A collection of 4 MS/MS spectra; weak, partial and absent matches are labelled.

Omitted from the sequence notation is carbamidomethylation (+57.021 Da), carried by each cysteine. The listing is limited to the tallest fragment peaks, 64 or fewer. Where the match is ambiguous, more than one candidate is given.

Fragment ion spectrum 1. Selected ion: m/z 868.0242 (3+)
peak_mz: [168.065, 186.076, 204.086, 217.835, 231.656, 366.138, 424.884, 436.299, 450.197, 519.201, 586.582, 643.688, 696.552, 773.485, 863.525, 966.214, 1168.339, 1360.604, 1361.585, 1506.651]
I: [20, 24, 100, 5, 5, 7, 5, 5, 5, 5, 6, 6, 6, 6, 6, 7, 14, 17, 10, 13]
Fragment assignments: no assignments
What it could be:
  M[+15.9949]TASCYSRCSHYSHDHFHFR	weak

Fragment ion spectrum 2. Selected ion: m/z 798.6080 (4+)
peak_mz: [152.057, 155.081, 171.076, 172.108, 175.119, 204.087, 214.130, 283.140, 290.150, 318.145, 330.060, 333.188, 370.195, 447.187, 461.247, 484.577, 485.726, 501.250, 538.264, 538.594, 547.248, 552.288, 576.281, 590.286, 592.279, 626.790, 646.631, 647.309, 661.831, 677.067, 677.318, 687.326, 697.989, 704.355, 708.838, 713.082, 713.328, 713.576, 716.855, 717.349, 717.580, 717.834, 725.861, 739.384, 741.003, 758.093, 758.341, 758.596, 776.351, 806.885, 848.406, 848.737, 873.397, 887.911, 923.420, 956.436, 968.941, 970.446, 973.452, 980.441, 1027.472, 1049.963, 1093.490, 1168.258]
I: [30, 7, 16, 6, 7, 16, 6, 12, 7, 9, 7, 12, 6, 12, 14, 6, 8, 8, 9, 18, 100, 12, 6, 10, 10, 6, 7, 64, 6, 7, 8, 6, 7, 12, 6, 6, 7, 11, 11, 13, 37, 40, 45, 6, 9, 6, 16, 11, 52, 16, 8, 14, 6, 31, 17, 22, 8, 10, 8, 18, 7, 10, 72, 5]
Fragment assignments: y1 = 175.119, y2 = 290.150, y5 = 647.309, y9 = 1093.490, y9²⁺ = 547.248, b3 = 318.145, b4 = 447.187, b19²⁺ = 1049.963, y18-H2O²⁺ = 1027.472
What it could be:
  IM[+15.9949]GESGKCQLSPTVNMPHDDTVMIEDDR	weak
  IMGESGKCQLSPTVNM[+15.9949]PHDDTVMIEDDR	very weak
Positional isomers that this scan does not fully resolve.

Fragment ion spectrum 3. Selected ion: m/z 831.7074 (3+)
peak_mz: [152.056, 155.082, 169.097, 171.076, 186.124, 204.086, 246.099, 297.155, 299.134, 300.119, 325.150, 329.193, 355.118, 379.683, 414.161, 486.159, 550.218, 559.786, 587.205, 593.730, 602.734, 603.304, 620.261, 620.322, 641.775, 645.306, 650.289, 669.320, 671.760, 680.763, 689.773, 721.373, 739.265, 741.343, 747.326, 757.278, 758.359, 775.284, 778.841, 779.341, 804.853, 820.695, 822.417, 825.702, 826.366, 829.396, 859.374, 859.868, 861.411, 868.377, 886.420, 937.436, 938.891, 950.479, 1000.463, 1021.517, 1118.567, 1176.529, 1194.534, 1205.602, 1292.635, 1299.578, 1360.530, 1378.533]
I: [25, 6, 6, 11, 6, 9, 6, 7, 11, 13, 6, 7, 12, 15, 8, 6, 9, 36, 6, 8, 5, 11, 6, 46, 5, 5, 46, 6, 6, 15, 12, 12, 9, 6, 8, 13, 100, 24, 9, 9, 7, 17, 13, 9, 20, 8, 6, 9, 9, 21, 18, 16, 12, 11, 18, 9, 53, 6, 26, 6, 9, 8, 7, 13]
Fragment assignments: y8 = 861.411, y12 = 1299.578, y12²⁺ = 650.289, y15²⁺ = 826.366, b11 = 1194.534, y12-NH3²⁺ = 641.775, b11-H2O = 1176.529, precursor-H2O³⁺ = 825.702
What it could be:
  GTPHSHQPQHSDHDASNSGMLPR	weak
Apparently also in the isolation window: GCHMTSTPGSTSSSPAQTTPSTTSK (3+, m/z 832.70): b3 = 355.118, b4 = 486.159, b5 = 587.205, y6 = 620.322, y7 = 721.373, b7 = 775.284, y8 = 822.417, y9 = 950.479, y10 = 1021.517, y11 = 1118.567, y12 = 1205.602, y13 = 1292.635, b14 = 1378.533

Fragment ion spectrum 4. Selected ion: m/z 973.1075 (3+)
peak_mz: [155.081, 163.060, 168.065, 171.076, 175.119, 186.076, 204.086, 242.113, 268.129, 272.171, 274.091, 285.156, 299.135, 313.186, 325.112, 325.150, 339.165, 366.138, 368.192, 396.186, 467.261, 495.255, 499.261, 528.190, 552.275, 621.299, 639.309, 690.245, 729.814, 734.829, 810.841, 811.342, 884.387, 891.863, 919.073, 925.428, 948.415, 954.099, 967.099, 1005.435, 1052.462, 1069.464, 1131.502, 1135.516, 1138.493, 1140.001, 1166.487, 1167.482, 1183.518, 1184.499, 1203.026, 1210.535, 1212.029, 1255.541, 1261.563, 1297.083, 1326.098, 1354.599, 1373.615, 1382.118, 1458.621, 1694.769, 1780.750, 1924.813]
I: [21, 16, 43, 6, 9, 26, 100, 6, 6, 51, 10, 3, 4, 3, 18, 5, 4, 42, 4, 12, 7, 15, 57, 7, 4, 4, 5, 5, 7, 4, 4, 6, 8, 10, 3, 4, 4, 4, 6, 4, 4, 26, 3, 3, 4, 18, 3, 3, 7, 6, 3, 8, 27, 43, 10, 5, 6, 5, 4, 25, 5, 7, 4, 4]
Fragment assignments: y1 = 175.119, y15²⁺ = 811.342, y18 = 1924.813, y22²⁺ = 1140.001, b5 = 639.309, y22-NH3²⁺ = 1131.502, b5-H2O = 621.299, precursor-H2O³⁺ = 967.099
What it could be:
  VDRMHPASVTTTSQDPCTSSGCPRGGR	weak

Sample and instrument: Peptides were generated by digestion with trypsin. Frag. method: HCD.